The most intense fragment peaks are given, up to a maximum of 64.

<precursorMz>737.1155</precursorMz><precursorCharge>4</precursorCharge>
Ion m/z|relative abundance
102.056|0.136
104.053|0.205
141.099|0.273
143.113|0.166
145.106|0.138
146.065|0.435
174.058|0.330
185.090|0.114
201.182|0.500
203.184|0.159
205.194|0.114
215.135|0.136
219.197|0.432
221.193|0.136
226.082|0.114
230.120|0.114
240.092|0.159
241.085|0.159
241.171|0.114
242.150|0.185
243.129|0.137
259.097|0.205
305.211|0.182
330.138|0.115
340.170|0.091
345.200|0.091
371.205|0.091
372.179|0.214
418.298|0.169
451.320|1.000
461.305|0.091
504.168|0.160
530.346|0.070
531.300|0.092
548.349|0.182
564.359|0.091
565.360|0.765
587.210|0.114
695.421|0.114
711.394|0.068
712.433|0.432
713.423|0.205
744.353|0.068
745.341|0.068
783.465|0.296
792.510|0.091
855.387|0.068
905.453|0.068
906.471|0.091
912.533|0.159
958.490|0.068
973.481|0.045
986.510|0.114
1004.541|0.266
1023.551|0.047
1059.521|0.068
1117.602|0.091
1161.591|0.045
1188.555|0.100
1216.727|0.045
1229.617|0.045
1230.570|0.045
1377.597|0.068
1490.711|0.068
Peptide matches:
1. [Acetyl]-MENSTTTISREELEELQEAFNK[iTRAQ8plex] [0.90]
Chemical formula: C117[13C]7H201N32[15N]O47S | Mass error: +1.7 ppm | Intensity explained: 40% | Backbone bonds with an ion: 6 of 21 | Protein match: Plastin-1 (PLS1, Q14651) | Position in protein: 1-22 | Neutral mass: 2944.433 Da | Stretches of unproven order: E2-S4, T5-E18
Fragment ions: {"y1": 451.320, "y2": 565.360, "a1": 146.065, "y3": 712.433, "b1": 174.058, "y4": 783.465, "internal EEL": 372.179, "imm. M": 104.053, "tag ion": 305.211, "b4": 504.168, "imm. E": 102.056, "b5-H2O": 587.210, "y6-NH3": 1023.551}

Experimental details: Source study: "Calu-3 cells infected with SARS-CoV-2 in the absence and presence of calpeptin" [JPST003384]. Sample origin: Homo sapiens. Sample details: strain: Calu-3; material: cells. Digestion was done with trypsin. Mass spectrometer used: TripleTOF 5600.